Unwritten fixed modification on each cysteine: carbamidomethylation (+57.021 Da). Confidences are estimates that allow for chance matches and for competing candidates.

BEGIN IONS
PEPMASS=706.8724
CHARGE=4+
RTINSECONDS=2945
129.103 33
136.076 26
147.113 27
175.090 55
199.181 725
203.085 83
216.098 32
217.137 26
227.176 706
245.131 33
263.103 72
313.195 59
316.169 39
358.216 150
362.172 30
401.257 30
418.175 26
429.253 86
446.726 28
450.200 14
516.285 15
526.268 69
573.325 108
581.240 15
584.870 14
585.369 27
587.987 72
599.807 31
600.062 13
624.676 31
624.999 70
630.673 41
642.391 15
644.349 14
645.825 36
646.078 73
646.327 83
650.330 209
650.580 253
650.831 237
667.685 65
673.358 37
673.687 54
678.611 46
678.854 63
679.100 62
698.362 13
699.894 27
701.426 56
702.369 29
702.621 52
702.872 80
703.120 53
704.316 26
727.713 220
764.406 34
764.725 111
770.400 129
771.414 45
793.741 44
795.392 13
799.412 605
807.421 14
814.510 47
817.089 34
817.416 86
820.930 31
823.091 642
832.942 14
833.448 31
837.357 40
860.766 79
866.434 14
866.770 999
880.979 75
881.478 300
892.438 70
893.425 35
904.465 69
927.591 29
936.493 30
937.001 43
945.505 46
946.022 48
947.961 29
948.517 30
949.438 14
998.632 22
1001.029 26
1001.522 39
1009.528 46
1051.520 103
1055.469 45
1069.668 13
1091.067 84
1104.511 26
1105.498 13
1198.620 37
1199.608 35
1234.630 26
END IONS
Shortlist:
- LLMASQYQQPHEN[+0.9840]DVAALLKPISEK - confident, 98%
Mods: deamidation on N13 | Formula: C125H202N32O40S | Precursor error: +4.5 ppm | Share of listed intensity explained: 77% | Bond coverage: 20 of 24 | From protein: Adenylyl cyclase-associated protein 2 (CAP2, P40123) | Residues: 89-113 | Species: Homo sapiens | Neutral mass: 2823.460 Da | Residues whose order the peaks leave open: H11-E12, P21-E24
Peaks accounted for: y1-H2O 129.103, immonium Y 136.076, y1 147.113, int(MA-CO) 175.090, a2 199.181, int(MA) 203.085, int(SQ) 216.098, int(LM-CO) 217.137, b2 227.176, int(LM) 245.131, int(LMA) 316.169, b3 358.216, a4 401.257, int(MASQ) 418.175, b4 429.253, int(ASQY) 450.200, b5 516.285, y5 573.325, y11²⁺ 584.870, y16³⁺ 587.987, y17³⁺ 630.673, y12²⁺ 642.391, b6 644.349, y23⁴⁺ 650.330, y23⁴⁺+i 650.580, y23⁴⁺+2i 650.831, y18³⁺ 673.358, y18³⁺+i 673.687, y13²⁺ 699.894, y6 701.426, parent-H2O⁴⁺ 702.369, parent-NH3⁴⁺ 702.621, parent-NH3⁴⁺+i 702.872, parent-NH3⁴⁺+2i 703.120, y19³⁺ 727.713, y20³⁺ 770.400, y21³⁺ 799.412, b7 807.421, y7 814.510, y22³⁺ 823.091, y15²⁺ 832.942, y23³⁺ 866.770, y16²⁺ 881.478, y24³⁺ 904.465, y8 927.591, y17-H2O²⁺ 936.493, y17-NH3²⁺ 937.001, y17²⁺ 945.505, b17²⁺ 949.438, y9 998.632, y18-NH3²⁺ 1001.029, y18²⁺ 1009.528, y10 1069.668, y19²⁺ 1091.067, y21²⁺ 1198.620

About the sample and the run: The sample was prepared from Homo sapiens. Peptide fragmentation: HCD.